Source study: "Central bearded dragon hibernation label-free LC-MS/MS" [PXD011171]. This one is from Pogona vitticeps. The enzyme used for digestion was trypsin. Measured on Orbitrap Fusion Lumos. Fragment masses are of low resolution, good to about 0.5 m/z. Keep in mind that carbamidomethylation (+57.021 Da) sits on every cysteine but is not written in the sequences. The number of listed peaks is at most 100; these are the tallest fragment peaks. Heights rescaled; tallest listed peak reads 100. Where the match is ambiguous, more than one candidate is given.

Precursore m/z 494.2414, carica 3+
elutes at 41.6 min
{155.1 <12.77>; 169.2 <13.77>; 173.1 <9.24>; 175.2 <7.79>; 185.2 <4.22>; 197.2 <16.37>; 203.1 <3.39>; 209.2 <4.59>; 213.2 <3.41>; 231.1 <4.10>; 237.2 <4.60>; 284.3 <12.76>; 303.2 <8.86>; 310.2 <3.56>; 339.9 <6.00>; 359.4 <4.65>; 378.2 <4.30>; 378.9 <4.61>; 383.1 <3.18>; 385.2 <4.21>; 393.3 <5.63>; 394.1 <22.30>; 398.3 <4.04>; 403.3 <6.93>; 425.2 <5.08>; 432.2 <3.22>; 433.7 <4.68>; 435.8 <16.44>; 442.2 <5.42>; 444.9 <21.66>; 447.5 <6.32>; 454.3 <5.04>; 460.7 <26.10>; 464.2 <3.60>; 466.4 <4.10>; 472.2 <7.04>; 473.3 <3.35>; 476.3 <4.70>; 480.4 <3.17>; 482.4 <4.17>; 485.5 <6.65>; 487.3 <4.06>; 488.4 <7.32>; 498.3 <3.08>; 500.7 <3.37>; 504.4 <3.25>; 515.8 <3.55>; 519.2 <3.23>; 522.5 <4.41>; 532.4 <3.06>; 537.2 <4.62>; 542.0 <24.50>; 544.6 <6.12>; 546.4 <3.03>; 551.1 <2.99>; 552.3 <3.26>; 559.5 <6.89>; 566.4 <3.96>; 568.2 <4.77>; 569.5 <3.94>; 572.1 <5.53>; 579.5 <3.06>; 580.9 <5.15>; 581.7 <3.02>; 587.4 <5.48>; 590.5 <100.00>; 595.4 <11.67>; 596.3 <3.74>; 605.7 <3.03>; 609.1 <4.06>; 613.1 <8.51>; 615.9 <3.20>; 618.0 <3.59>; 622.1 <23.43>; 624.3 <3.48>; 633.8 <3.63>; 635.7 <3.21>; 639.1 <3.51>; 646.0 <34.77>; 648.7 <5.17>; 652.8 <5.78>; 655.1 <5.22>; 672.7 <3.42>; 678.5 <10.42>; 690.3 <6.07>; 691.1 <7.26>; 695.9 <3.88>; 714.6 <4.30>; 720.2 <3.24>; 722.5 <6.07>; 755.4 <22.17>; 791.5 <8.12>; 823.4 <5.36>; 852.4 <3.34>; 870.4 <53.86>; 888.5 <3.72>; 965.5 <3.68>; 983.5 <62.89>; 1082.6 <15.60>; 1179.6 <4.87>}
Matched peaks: 175.2 [y1 +R], 303.2 [y2 +K], 432.2 [y3 +E], 595.4 [y4 +Y], 755.4 [y5 +C], 870.4 [y6 +D], 435.8 [y6^2], 983.5 [y7 +I], 1082.6 [y8 +V], 542.0 [y8^2], 1179.6 [y9 +P], 590.5 [y9^2], 394.1 [y9^3], 173.1 [b2 +AT], 498.3 [b5 +EPV], 646.0 [y10-H2O^2], 155.1 [b2-H2O], 596.3 [y4 M+1]
Call: ATEPVIDCYEKR, probability 0.99
Mods: only the fixed ones | Mass error: -0.3 ppm | Intensity explained: 47% | Cleavages seen: 10 of 11 | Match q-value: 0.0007 | Species: Pogona vitticeps | Observed mass: 1479.702 Da